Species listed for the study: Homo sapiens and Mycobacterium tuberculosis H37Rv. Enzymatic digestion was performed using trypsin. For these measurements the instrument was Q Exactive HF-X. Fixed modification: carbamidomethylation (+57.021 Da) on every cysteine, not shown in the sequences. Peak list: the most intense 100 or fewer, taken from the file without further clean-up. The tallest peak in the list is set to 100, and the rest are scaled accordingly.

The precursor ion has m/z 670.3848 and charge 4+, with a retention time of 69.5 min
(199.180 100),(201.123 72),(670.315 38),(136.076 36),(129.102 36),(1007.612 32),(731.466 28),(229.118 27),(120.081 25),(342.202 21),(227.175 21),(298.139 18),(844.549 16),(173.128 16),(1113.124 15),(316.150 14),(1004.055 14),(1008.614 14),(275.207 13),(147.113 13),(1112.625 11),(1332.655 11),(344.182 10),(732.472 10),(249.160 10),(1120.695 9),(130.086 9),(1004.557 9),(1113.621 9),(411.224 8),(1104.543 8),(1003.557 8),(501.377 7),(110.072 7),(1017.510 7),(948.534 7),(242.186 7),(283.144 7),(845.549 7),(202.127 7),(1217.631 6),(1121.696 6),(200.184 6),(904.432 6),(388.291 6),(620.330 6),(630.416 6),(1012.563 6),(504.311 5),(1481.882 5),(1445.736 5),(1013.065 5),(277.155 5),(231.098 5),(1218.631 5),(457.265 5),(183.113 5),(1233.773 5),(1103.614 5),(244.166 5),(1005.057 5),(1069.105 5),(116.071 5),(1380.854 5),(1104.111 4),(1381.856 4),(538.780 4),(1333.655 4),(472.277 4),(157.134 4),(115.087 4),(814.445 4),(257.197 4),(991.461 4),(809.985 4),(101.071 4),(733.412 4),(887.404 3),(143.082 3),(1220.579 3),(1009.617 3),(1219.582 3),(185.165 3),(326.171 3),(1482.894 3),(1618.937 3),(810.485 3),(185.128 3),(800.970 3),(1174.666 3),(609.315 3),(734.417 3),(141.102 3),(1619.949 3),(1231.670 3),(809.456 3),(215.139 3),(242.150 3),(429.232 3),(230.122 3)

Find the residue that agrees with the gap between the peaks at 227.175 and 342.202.
A difference of 115.027 is observed; it matches aspartate (D), residue mass 115.027.

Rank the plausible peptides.
LIDLSIQNYHTFLIYITELLKK
Conf.: secure

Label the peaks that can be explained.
[(199.180, "a2"), (201.123, "int(LS)"), (136.076, "Y immonium"), (129.102, "y1-H2O"), (1007.612, "y8"), (731.466, "y6"), (229.118, "int(ID)"), (120.081, "F immonium"), (342.202, "b3"), (227.175, "b2"), (298.139, "int(DLS-H2O)"), (844.549, "y7"), (173.128, "int(LS-CO)"), (1113.124, "y18++ M+1"), (316.150, "int(DLS)"), (1004.055, "y16-NH3++"), (1008.614, "y8 M+1"), (275.207, "y2"), (147.113, "y1"), (1112.625, "y18++"), (344.182, "int(ITE)"), (732.472, "y6 M+1"), (249.160, "int(IY-CO)"), (1120.695, "y9"), (130.086, "y1-NH3"), (1004.557, "y16-NH3++ M+1"), (1113.621, "y18++ M+2"), (1003.557, "y16-H2O++"), (501.377, "y4"), (110.072, "H immonium"), (948.534, "y15++"), (242.186, "int(LK)"), (845.549, "y7 M+1"), (202.127, "int(LS) M+1"), (1121.696, "y9 M+1"), (200.184, "a2 M+1"), (388.291, "y3"), (630.416, "y5"), (1012.563, "y16++"), (504.311, "y8++"), (1445.736, "b12"), (1013.065, "y16++ M+1"), (277.155, "int(IY)"), (231.098, "int(TE)"), (457.265, "int(ITEL)"), (183.113, "int(LS-H2O)"), (1233.773, "y10"), (1103.614, "y18-H2O++"), (1005.057, "y16-NH3++ M+2"), (1069.105, "y17++"), (1380.854, "y11"), (1104.111, "y18-H2O++ M+1"), (1381.856, "y11 M+1"), (257.197, "y2-H2O"), (809.985, "y13++"), (101.071, "Q immonium"), (1009.617, "y8 M+2"), (326.171, "int(ITE-H2O)"), (810.485, "y13++ M+1"), (800.970, "y13-H2O++"), (215.139, "int(IT)"), (242.150, "int(IQ)"), (429.232, "int(IDLS)"), (230.122, "int(ID) M+1")]